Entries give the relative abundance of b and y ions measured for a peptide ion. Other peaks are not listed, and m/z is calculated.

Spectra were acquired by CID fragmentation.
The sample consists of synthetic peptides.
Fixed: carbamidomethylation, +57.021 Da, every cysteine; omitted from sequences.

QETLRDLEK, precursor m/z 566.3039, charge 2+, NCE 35
258.108 30 b2
276.155 18 y2
330.687 6 y5^2
359.156 7 b3
372.188 1 b6^2
387.229 6 y6^2
389.239 100 y3
428.730 6 b7^2
437.753 28 y7^2
472.240 3 b4
493.251 57 b8^2
502.275 27 y8^2
504.266 33 y4
628.341 12 b5
660.367 17 y5
743.368 95 b6
773.452 10 y6
856.452 34 b7
874.499 56 y7
985.495 82 b8
1003.542 18 y8

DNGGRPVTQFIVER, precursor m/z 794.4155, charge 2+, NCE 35
230.077 1 b2
287.099 1 b3
304.162 1 y2
344.120 1 b4
399.199 1 b8^2
403.230 1 y3
463.228 1 b9^2
496.282 1 y8^2
500.221 4 b5
516.314 1 y4
536.762 1 b10^2
544.809 1 y9^2
593.304 1 b11^2
597.274 1 b6
622.859 1 y10^2
642.838 1 b12^2
651.370 1 y11^2
663.382 2 y5
679.881 2 y12^2
696.342 1 b7
707.360 1 b13^2
736.902 100 y13^2
797.390 1 b8
892.489 3 y7
925.449 1 b9
991.557 1 y8
1072.517 2 b10
1088.610 18 y9
1185.601 3 b11
1244.711 1 y10
1284.670 2 b12
1301.732 1 y11
1358.754 1 y12
1413.712 5 b13

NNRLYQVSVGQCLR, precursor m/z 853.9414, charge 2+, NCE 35
288.203 6 y2
385.194 17 b3
448.234 8 y3
488.254 2 b8^2
498.278 12 b4
566.299 5 b10^2
576.292 13 y4
605.306 1 y10^2
630.328 1 b11^2
633.314 57 y5
661.342 18 b5
710.344 12 b12^2
732.382 32 y6
739.898 27 y12^2
766.886 2 b13^2
789.400 40 b6
796.920 24 y13^2
819.414 100 y7
888.469 45 b7
918.483 48 y8
975.501 28 b8
1046.541 86 y9
1074.569 41 b9
1131.591 10 b10
1209.604 60 y10
1259.649 23 b11
1322.688 53 y11
1419.680 8 b12
1532.764 20 b13

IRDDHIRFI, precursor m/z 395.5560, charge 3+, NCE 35
132.102 2 y1
193.113 1 b3^2
218.139 1 y3^2
250.627 2 b4^2
270.192 6 b2
274.681 2 y4^2
279.170 5 y2
319.156 56 b5^2
343.211 62 y5^2
385.219 93 b3
400.724 66 y6^2
435.271 82 y3
453.749 19 b7^2
458.238 4 y7^2
500.246 38 b4
527.283 26 b8^2
536.288 56 y8^2
548.355 100 y4
637.305 20 b5
685.414 1 y5
750.389 1 b6
800.441 1 y6
915.468 1 y7

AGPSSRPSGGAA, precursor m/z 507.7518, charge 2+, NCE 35
161.092 1 y2
218.114 1 y3
226.119 1 b3
275.135 1 y4
313.151 2 b4
327.172 1 b7^2
362.167 1 y5
395.196 1 y9^2
399.199 3 b9^2
400.183 2 b5
427.709 5 b10^2
443.723 100 y10^2
459.220 15 y6
463.228 44 b11^2
472.233 12 y11^2
556.284 16 b6
615.321 5 y7
653.337 1 b7
702.353 9 y8
740.369 2 b8
789.385 4 y9
797.390 1 b9
854.411 2 b10
886.438 1 y10
925.449 1 b11
943.459 1 y11

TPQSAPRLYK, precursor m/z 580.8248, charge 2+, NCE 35
199.108 12 b2
310.176 7 y2
327.166 6 b3
369.698 1 b7^2
414.198 6 b4
417.745 1 y7^2
423.260 4 y3
426.240 4 b8^2
481.775 48 y8^2
485.235 15 b5
507.772 23 b9^2
530.301 100 y9^2
676.414 72 y5
738.389 4 b7
747.451 25 y6
834.483 57 y7
851.473 9 b8
962.542 22 y8
1014.537 39 b9
1059.595 1 y9

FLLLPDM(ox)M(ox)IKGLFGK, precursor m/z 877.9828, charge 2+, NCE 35
261.160 4 b2
351.203 2 y3
374.244 13 b3
455.265 1 y8^2
464.287 1 y4
487.328 4 b4
521.308 3 y5
528.783 1 y9^2
584.381 1 b5
586.296 1 y10^2
634.823 17 y11^2
646.343 1 b11^2
649.403 3 y6
691.365 18 y12^2
699.408 2 b6
702.885 1 b12^2
747.907 10 y13^2
762.487 1 y7
776.419 1 b13^2
804.449 2 y14^2
804.930 2 b14^2
846.443 100 b7
909.523 1 y8
993.478 1 b8
1056.558 4 y9
1106.562 1 b9
1171.585 1 y10
1234.657 1 b10
1268.638 33 y11
1291.679 1 b11
1381.722 2 y12
1404.763 3 b12
1494.806 1 y13
1551.831 1 b13
1608.853 1 b14

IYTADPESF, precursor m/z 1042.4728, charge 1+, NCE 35
378.202 1 b3
382.161 1 y3
449.239 1 b4
479.214 100 y4
564.266 20 b5
594.241 21 y5
661.319 2 b6
665.278 6 y6
766.325 21 y7
790.362 26 b7
877.394 61 b8
929.389 3 y8

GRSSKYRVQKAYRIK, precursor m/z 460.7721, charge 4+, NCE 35
139.438 1 y3^3
147.113 2 y1
172.768 1 b5^3
214.130 2 b2
217.471 1 y5^3
227.122 1 b6^3
258.648 1 b5^2
260.169 1 y6^3
260.197 1 y2
279.156 1 b7^3
290.184 2 y4^2
301.162 1 b3
302.855 4 y7^3
312.179 1 b8^3
325.703 47 y5^2
335.878 1 y8^3
340.180 3 b6^2
354.865 3 b9^3
388.194 11 b4
389.750 6 y6^2
397.563 59 b10^3
418.230 12 b7^2
421.242 95 b11^3
442.266 11 y10^3
453.780 7 y7^2
467.764 5 b8^2
475.597 3 b12^3
484.965 5 y11^3
503.314 4 y8^2
516.289 11 b5
527.630 39 b13^3
531.794 54 b9^2
542.986 9 y13^3
565.325 32 b14^3
579.361 63 y4
581.364 8 y9^2
595.841 100 b10^2
631.360 3 b11^2
650.398 42 y5
662.896 26 y10^2
679.352 1 b6
712.891 1 b12^2
726.944 1 y11^2
770.460 1 y12^2
778.493 4 y6
790.942 1 b13^2
835.453 1 b7
892.026 1 y14^2
906.552 1 y7
934.522 1 b8
1005.620 1 y8
1062.580 1 b9

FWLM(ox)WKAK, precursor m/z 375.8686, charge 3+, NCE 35
147.113 2 y1
218.150 1 y2
266.666 1 y4^2
334.155 20 b2
340.183 3 y5^2
346.245 1 y3
396.725 100 y6^2
447.239 1 b3
454.728 1 b6^2
489.765 33 y7^2
490.247 19 b7^2
532.324 6 y4
594.274 1 b4
679.360 2 y5
780.354 1 b5
792.444 1 y6
908.449 1 b6

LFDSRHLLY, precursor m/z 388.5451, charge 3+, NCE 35
182.081 27 y1
261.160 8 b2
295.165 6 y2
310.164 1 b5^2
351.208 1 y5^2
376.187 12 b3
378.693 5 b6^2
394.724 7 y6^2
408.249 1 y3
435.235 36 b7^2
452.238 70 y7^2
463.219 1 b4
491.777 100 b8^2
525.772 79 y8^2
545.308 1 y4
619.320 1 b5
701.409 1 y5
756.379 3 b6
788.441 1 y6
869.463 2 b7
903.468 1 y7

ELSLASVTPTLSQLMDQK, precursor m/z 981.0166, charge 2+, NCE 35
330.166 1 b3
390.198 6 y3
443.250 2 b4
514.287 5 b5
521.239 5 y4
532.276 2 y9^2
601.319 3 b6
631.326 2 y11^2
634.323 6 y5
680.861 2 y12^2
700.388 11 b7
724.377 3 y13^2
762.381 7 y6
801.435 10 b8
816.437 5 y15^2
849.413 22 y7
859.953 5 y16^2
898.488 4 b9
916.495 10 y17^2
962.498 100 y8
999.536 2 b10
1063.545 4 y9
1112.620 7 b11
1160.598 88 y10
1199.652 5 b12
1261.646 82 y11
1327.710 3 b13
1360.714 10 y12
1440.794 4 b14
1447.746 28 y13
1518.783 7 y14
1571.835 15 b15
1631.867 1 y15
1686.862 7 b16
1718.899 2 y16
1814.920 3 b17

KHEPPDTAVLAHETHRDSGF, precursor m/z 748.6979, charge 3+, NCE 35
223.108 1 y2
246.632 1 b4^2
266.161 1 b2
291.138 1 y5^2
295.158 1 b5^2
310.140 1 y3
395.204 2 b3
403.196 1 b7^2
410.191 1 y7^2
425.167 1 y4
438.714 1 b8^2
474.712 1 y8^2
488.248 1 b9^2
492.257 1 b4
543.242 3 y9^2
544.790 1 b10^2
578.760 1 y10^2
580.309 1 b11^2
581.268 2 y5
589.309 1 b5
635.302 1 y11^2
648.838 1 b12^2
684.836 1 y12^2
704.336 2 b6
713.360 3 b13^2
718.327 2 y6
720.355 1 y13^2
763.884 1 b14^2
770.879 7 y14^2
805.384 1 b7
819.374 3 y7
828.392 1 y15^2
832.413 1 b15^2
876.919 3 y16^2
910.464 1 b16^2
925.445 100 y17^2
948.417 3 y8
967.977 1 b17^2
975.489 1 b9
989.966 25 y18^2
1011.493 1 b18^2
1058.496 9 y19^2
1085.476 3 y9
1088.573 1 b10
1156.513 1 y10
1159.611 1 b11
1269.597 1 y11
1296.670 1 b12
1368.666 1 y12
1439.703 1 y13
1540.750 1 y14
1655.777 1 y15
1752.830 1 y16
1849.883 1 y17